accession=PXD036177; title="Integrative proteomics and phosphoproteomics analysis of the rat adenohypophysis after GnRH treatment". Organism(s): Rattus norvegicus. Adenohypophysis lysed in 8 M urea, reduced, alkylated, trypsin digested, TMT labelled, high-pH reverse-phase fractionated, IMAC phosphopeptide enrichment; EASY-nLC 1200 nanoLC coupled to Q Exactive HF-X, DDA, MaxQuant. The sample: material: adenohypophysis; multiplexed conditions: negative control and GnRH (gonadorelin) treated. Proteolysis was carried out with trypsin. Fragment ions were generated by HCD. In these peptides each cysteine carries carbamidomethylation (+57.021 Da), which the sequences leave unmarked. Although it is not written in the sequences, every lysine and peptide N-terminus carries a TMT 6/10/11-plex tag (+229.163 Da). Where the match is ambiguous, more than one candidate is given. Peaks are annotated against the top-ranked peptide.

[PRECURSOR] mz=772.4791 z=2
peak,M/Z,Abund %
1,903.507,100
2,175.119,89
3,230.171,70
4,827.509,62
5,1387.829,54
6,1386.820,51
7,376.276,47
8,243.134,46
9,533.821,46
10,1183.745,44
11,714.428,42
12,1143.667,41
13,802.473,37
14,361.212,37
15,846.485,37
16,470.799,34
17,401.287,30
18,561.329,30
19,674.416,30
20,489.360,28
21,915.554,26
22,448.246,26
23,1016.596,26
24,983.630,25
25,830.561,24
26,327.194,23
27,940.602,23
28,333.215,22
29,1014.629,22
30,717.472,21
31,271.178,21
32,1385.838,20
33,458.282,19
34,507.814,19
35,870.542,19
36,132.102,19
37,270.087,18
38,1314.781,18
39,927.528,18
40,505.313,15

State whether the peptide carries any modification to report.
The answer is no.

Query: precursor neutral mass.
Take the m/z, subtract 1.00728, multiply what remains by 2, and you get 1542.944 Da.

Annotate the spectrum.
y1: 175.119
cleaved tag: 230.171
y2-NH3: 271.178
a1: 333.215
b1: 361.212
y3: 401.287
b2: 448.246
b3: 561.329
b4: 674.416
b5: 802.473
y7: 870.542
b6: 915.554
y8: 983.630
b7: 1014.629
b8: 1143.667
y10: 1183.745

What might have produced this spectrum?
MSLLQLVEILR - 0.99

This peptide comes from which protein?
Unconventional myosin-Ic (Myo1c, Q63355), residues 587 to 597.

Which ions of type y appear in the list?
y1, y3, y7, y8 and y10.

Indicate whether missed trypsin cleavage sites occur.
No.

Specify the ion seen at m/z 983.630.
Identity of m/z 983.630: y8 - the last 8 residues (LQLVEILR), charge 1+.